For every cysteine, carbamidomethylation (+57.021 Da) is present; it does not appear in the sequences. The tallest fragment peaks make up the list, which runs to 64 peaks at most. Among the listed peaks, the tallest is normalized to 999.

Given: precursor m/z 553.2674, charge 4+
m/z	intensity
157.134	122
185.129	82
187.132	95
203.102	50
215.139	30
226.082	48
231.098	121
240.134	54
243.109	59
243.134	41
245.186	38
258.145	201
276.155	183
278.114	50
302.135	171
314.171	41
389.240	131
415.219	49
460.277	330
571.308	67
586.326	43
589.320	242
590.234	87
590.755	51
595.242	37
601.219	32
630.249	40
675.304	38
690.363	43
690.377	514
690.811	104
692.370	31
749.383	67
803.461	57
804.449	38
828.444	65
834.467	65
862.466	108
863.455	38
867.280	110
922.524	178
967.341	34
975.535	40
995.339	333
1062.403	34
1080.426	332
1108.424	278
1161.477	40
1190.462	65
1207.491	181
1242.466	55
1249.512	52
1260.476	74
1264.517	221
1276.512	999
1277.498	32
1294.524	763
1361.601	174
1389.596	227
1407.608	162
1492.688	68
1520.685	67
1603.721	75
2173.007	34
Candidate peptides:
1. NQDENIDQLVSILTEALEK with a calcium ion in place of two protons (+37.947 Da) (unlocalised)	90%
Organism: Sordaria macrospora
Precursor neutral mass: 2209.040 Da
What each peak is: internal-AL-CO (157.134), internal-AL (185.129), internal-TE-CO (203.102), internal-LT (215.139), b2-NH3 (226.082), internal-TE (231.098), b2 (243.109), internal-LE (243.134), y2-H2O (258.145), y2 (276.155), internal-TEA (302.135), internal-EAL (314.171), y3 (389.240), internal-LTEA (415.219), y4 (460.277), y5-H2O (571.308), y5 (589.320), b5 (601.219), y6 (690.363), b7 (867.280), a8 (967.341), b8 (995.339), a9 (1080.426), b9 (1108.424), b10-NH3 (1190.462), b10 (1207.491), b11-H2O (1276.512), b11-NH3 (1277.498), b11 (1294.524), b12-H2O (1389.596), b12 (1407.608), a13 (1492.688), b13 (1520.685), b14-H2O (1603.721)

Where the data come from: Taxon: Sordaria macrospora. Mycelium ground in liquid nitrogen, lysed, SDS-denatured; biotinylated proteins enriched on Strep-Tactin Sepharose, short SDS-PAGE, in-gel trypsin digest, C18 StageTips; nanoLC C18 50 cm, Q Exactive HF, HCD, label-free quantification (MaxQuant). Sample details: material: mycelium; medium: Sordaria Westergaard's medium with 50 nM biotin and 40 mg/L arginine; time: 4 days growth; treatment: biotin boost 10 µM, 30 min; extract: biotin affinity purification (Strep-Tactin). Digestion of the proteins employed trypsin. The spectra were recorded on Q Exactive HF. Note that fragments of known charge are reported as if singly charged.